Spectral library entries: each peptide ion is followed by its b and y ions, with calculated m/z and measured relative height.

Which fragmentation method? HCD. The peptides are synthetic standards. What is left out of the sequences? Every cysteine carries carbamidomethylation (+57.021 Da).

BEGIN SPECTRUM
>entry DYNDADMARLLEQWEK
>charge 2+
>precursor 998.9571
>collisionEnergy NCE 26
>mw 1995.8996
n	Peak m/z	Height	ion
1	147.113	200	y1
2	276.155	210	y2
3	279.098	50	b2
4	462.235	330	y3
5	508.167	40	b4
6	590.293	430	y4
7	652.345	340	y10²⁺
8	694.231	160	b6
9	719.336	230	y5
10	745.377	639	y12²⁺
11	768.343	50	b13²⁺
12	802.891	150	y13²⁺
13	832.420	80	y6
14	859.912	220	y14²⁺
15	861.383	60	b14²⁺
16	941.444	999	y15²⁺
17	945.504	150	y7
18	1101.605	50	y8
19	1165.494	60	b10
20	1172.642	50	y9
21	1278.578	310	b11
22	1303.683	210	y10
23	1407.621	350	b12
24	1535.679	240	b13
END SPECTRUM

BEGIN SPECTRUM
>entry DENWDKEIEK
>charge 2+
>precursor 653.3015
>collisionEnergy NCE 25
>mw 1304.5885
n	Peak m/z	Height	ion
1	147.113	350	y1
2	245.077	310	b2
3	276.155	270	y2
4	359.120	270	b3
5	389.239	160	y3
6	474.245	60	y7²⁺
7	518.282	140	y4
8	531.267	999	y8²⁺
9	545.199	90	b4
10	580.249	10	b9²⁺
11	595.788	879	y9²⁺
12	646.377	340	y5
13	660.226	140	b5
14	761.404	390	y6
15	788.321	30	b6
16	917.364	220	b7
17	947.483	270	y7
18	1030.448	270	b8
19	1061.526	200	y8
20	1159.490	310	b9
END SPECTRUM

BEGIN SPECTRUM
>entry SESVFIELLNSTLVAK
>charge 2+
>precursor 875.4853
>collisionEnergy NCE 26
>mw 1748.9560
n	Peak m/z	Height	ion
1	147.113	30	y1
2	217.082	120	b2
3	218.150	100	y2
4	304.114	210	b3
5	317.218	60	y3
6	403.182	100	b4
7	430.302	40	y4
8	550.251	60	b5
9	618.382	50	y6
10	663.335	30	b6
11	732.425	170	y7
12	767.448	20	y14²⁺
13	792.377	40	b7
14	845.509	190	y8
15	905.461	20	b8
16	958.593	210	y9
17	1087.636	639	y10
18	1200.720	480	y11
19	1347.788	999	y12
20	1532.821	20	b14
21	1533.889	30	y14
END SPECTRUM

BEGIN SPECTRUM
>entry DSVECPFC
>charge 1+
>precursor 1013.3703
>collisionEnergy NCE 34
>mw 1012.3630
n	Peak m/z	Height	ion
1	179.048	430	y1
2	203.066	60	b2
3	302.135	110	b3
4	326.117	480	y2
5	423.170	999	y3
6	431.177	170	b4
7	583.200	210	y4
8	591.208	30	b5
9	688.261	10	b6
END SPECTRUM

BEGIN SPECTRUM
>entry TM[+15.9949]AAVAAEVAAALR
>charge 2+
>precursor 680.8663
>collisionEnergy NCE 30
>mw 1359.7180
n	Peak m/z	Height	ion
1	175.119	70	y1
2	249.090	649	b2
3	288.203	30	y2
4	320.127	709	b3
5	359.240	60	y3
6	391.165	729	b4
7	430.277	80	y4
8	490.233	190	b5
9	501.314	140	y5
10	561.270	50	b6
11	600.383	150	y6
12	632.307	20	b7
13	729.425	210	y7
14	761.350	20	b8
15	800.462	460	y8
16	871.500	999	y9
17	970.568	480	y10
18	1041.605	260	y11
19	1112.642	490	y12
END SPECTRUM

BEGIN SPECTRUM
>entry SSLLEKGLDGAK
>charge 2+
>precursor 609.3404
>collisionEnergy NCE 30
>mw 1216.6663
n	Peak m/z	Height	ion
1	147.113	490	y1
2	175.071	210	b2
3	218.150	90	y2
4	275.171	759	y3
5	288.155	569	b3
6	344.703	40	y7²⁺
7	390.198	170	y4
8	401.239	280	b4
9	409.224	50	y8²⁺
10	465.766	410	y9²⁺
11	500.769	30	b10²⁺
12	503.282	60	y5
13	522.308	799	y10²⁺
14	530.282	130	b5
15	560.304	789	y6
16	565.824	380	y11²⁺
17	658.377	30	b6
18	688.399	689	y7
19	715.398	50	b7
20	817.441	999	y8
21	828.483	70	b8
22	930.525	709	y9
23	943.509	390	b9
24	1000.531	40	b10
25	1043.609	150	y10
26	1071.568	100	b11
END SPECTRUM

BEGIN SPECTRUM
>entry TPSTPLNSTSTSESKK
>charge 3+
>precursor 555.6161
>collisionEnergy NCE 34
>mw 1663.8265
n	Peak m/z	Height	ion
1	147.113	160	y1
2	199.108	320	b2
3	275.208	90	y2
4	286.140	110	b3
5	289.661	20	y5²⁺
6	340.185	110	y6²⁺
7	362.240	230	y3
8	383.701	120	y7²⁺
9	387.187	190	b4
10	434.225	100	y8²⁺
11	477.741	90	y9²⁺
12	484.240	130	b5
13	491.282	110	y4
14	534.762	60	y10²⁺
15	578.314	400	y5
16	591.304	50	y11²⁺
17	597.324	260	b6
18	639.830	669	y12²⁺
19	679.362	470	y6
20	690.354	150	y13²⁺
21	711.367	150	b7
22	733.870	90	y14²⁺
23	766.394	999	y7
24	782.397	50	y15²⁺
25	798.399	50	b8
26	867.442	310	y8
27	954.474	270	y9
28	1068.517	210	y10
29	1181.601	50	y11
30	1278.654	60	y12
END SPECTRUM

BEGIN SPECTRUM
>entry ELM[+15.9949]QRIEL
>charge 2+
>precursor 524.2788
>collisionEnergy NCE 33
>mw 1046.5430
n	Peak m/z	Height	ion
1	132.102	719	y1
2	243.134	999	b2
3	337.668	140	b5²⁺
4	394.210	80	b6²⁺
5	530.330	370	y4
6	658.388	989	y5
7	674.329	330	b5
8	787.413	140	b6
9	805.424	829	y6
END SPECTRUM

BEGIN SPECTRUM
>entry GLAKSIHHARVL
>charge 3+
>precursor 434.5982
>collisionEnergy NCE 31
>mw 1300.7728
n	Peak m/z	Height	ion
1	132.102	20	y1
2	171.113	120	b2
3	242.150	20	b3
4	298.187	490	y5²⁺
5	354.214	50	b7²⁺
6	366.717	120	y6²⁺
7	387.271	40	y3
8	457.277	40	b5
9	458.309	250	y4
10	466.775	170	y8²⁺
11	530.822	230	y9²⁺
12	566.341	220	y10²⁺
13	570.361	20	b6
14	585.846	50	b11²⁺
15	595.367	999	y5
16	707.420	120	b7
17	732.426	190	y6
18	845.510	40	y7
19	932.542	90	y8
END SPECTRUM

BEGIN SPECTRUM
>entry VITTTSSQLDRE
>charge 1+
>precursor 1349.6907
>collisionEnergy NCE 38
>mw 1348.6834
n	Peak m/z	Height	ion
1	213.160	290	b2
2	304.162	999	y2
3	314.207	140	b3
4	415.255	20	b4
5	419.188	80	y3
6	516.303	20	b5
7	532.273	80	y4
8	660.331	50	y5
9	690.367	10	b7
10	747.363	60	y6
11	818.425	20	b8
12	834.395	70	y7
13	935.443	50	y8
14	1036.491	30	y9
15	1137.538	20	y10
16	1202.638	110	b11
END SPECTRUM